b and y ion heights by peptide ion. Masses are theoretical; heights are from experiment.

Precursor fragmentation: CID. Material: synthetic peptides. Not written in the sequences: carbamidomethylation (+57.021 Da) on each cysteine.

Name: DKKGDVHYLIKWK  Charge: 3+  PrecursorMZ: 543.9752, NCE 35
<pre>
850.519 <406> = y6
780.400 <51> = b7
742.406 <237> = b12^2
693.898 <999> = y11^2
687.455 <288> = y5
649.367 <119> = b11^2
643.341 <85> = b6
629.851 <406> = y10^2
601.340 <34> = y9^2
585.319 <85> = b10^2
574.371 <152> = y4
528.777 <152> = b9^2
494.292 <186> = y7^2
472.235 <390> = b8^2
461.287 <102> = y3
429.246 <254> = b4
425.763 <85> = y6^2
390.704 <203> = b7^2
372.224 <34> = b3
344.231 <34> = y5^2
333.192 <169> = y2
244.129 <85> = b2
215.126 <34> = b4^2
</pre>

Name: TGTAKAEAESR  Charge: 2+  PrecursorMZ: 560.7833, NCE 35
<pre>
962.490 <20> = y9
946.448 <30> = b10
861.442 <140> = y8
859.416 <400> = b9
790.405 <400> = y7
730.373 <30> = b8
662.310 <999> = y6
659.336 <100> = b7
591.273 <350> = y5
530.293 <260> = b6
510.259 <150> = y10^2
481.749 <300> = y9^2
473.727 <30> = b10^2
462.231 <290> = y4
459.256 <100> = b5
431.225 <150> = y8^2
395.706 <140> = y7^2
391.194 <50> = y3
331.161 <70> = b4
262.151 <619> = y2
260.124 <40> = b3
175.119 <30> = y1
</pre>

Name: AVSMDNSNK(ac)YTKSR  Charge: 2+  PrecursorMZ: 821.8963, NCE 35
<pre>
1472.680 <90> = y12
1468.674 <10> = b13
1385.648 <30> = y11
1381.642 <20> = b12
1254.607 <200> = y10
1253.547 <20> = b11
1152.499 <20> = b10
1139.580 <330> = y9
1025.537 <180> = y8
989.436 <50> = b9
938.505 <140> = y7
824.462 <20> = y6
786.378 <90> = y13^2
736.844 <999> = y12^2
705.287 <50> = b7
693.328 <220> = y11^2
654.357 <470> = y5
627.807 <90> = y10^2
618.255 <30> = b6
576.753 <10> = b10^2
570.294 <270> = y9^2
513.272 <20> = y8^2
504.212 <40> = b5
491.294 <180> = y4
390.246 <80> = y3
262.151 <70> = y2
258.145 <30> = b3
</pre>

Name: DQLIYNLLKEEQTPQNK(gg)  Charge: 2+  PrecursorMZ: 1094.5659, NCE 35
<pre>
1927.976 <50> = b16
1813.933 <50> = b15
1718.871 <80> = y13
1685.875 <10> = b14
1588.822 <440> = b13
1555.807 <80> = y12
1487.774 <190> = b12
1441.765 <40> = y11
1359.715 <120> = b11
1328.680 <120> = y10
1230.673 <100> = b10
1215.596 <220> = y9
1101.630 <20> = b9
1037.052 <220> = y16^2
973.535 <150> = b8
973.023 <20> = y15^2
964.492 <40> = b16^2
958.459 <80> = y7
916.481 <40> = y14^2
907.470 <20> = b15^2
860.451 <180> = b7
843.441 <100> = b14^2
829.416 <20> = y6
794.914 <20> = b13^2
747.367 <10> = b6
701.358 <240> = y5
633.324 <30> = b5
600.310 <999> = y4
470.261 <40> = b4
375.199 <100> = y2
357.177 <70> = b3
</pre>

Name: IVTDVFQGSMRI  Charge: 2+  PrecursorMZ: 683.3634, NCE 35
<pre>
1153.567 <238> = y10
1052.519 <48> = y9
937.492 <95> = y8
838.424 <428> = y7
803.430 <143> = b7
691.356 <143> = y6
675.371 <238> = b6
626.821 <143> = y11^2
617.816 <999> = b11^2
577.287 <238> = y10^2
563.297 <333> = y5
528.303 <238> = b5
506.276 <48> = y4
429.234 <95> = b4
419.243 <48> = y3
288.203 <48> = y2
</pre>

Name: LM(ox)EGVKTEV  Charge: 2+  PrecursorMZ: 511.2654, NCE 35
<pre>
908.439 <60> = y8
904.444 <270> = b8
775.402 <150> = b7
761.404 <999> = y7
674.354 <100> = b6
632.361 <330> = y6
575.340 <70> = y5
546.259 <340> = b5
476.271 <400> = y4
454.723 <250> = y8^2
452.726 <599> = b8^2
447.191 <130> = b4
390.169 <180> = b3
388.205 <10> = b7^2
381.206 <30> = y7^2
348.177 <60> = y3
261.127 <380> = b2
247.129 <20> = y2
</pre>